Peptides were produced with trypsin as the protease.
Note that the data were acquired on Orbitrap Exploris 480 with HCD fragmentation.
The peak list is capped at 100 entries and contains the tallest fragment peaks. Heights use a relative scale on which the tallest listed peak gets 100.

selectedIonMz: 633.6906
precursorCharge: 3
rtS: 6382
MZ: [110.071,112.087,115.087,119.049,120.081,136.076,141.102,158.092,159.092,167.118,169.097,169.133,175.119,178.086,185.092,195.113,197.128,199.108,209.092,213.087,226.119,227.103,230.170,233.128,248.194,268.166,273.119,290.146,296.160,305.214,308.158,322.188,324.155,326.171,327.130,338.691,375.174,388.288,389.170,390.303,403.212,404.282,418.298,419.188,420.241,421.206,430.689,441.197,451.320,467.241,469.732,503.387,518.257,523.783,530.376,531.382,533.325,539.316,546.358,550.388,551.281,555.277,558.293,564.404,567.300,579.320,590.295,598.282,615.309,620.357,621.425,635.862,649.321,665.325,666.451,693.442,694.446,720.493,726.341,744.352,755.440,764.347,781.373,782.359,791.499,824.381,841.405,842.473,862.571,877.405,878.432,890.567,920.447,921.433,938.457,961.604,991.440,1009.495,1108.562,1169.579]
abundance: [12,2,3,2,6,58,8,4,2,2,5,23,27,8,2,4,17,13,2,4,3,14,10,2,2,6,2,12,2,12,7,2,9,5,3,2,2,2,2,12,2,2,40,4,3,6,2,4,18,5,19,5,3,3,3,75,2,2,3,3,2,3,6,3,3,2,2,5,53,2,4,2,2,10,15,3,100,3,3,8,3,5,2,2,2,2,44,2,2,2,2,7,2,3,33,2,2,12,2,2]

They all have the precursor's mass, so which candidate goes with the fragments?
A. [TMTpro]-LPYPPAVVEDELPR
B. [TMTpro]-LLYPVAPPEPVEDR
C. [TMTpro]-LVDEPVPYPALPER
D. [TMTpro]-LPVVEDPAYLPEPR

Candidate B. Number of matched b and y ions: 2 for A, 19 for B, 2 for C and 2 for D.

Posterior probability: 99%
Peak identities: 112.087 immonium R-NH3, 136.076 immonium Y, 141.102 internal AP-CO, 158.092 y1-NH3, 167.118 internal PP-CO, 169.097 internal AP, 169.133 internal PV-CO, 175.119 y1, 195.113 internal PP, 197.128 internal PV, 199.108 internal PE-CO, 209.092 internal PE-H2O, 227.103 internal PE, 268.166 internal PVA, 273.119 y2-NH3, 290.146 y2, 305.214 intact tag, 308.158 y5++, 324.155 internal PPE, 326.171 internal EPV, 390.303 a1, 418.298 b1, 419.188 y3, 421.206 y7++, 441.197 internal PVED, 469.732 y8++, 503.387 a2, 518.257 y4, 531.382 b2, 598.282 y5-NH3, 615.309 y5, 649.321 internal PPEPVE, 666.451 a3, 694.446 b3, 726.341 y6-H2O, 744.352 y6, 791.499 b4, 824.381 y7-NH3, 841.405 y7, 862.571 a5, 890.567 b5, 920.447 y8-H2O, 921.433 y8-NH3, 938.457 y8, 961.604 b6, 1009.495 y9, 1108.562 y10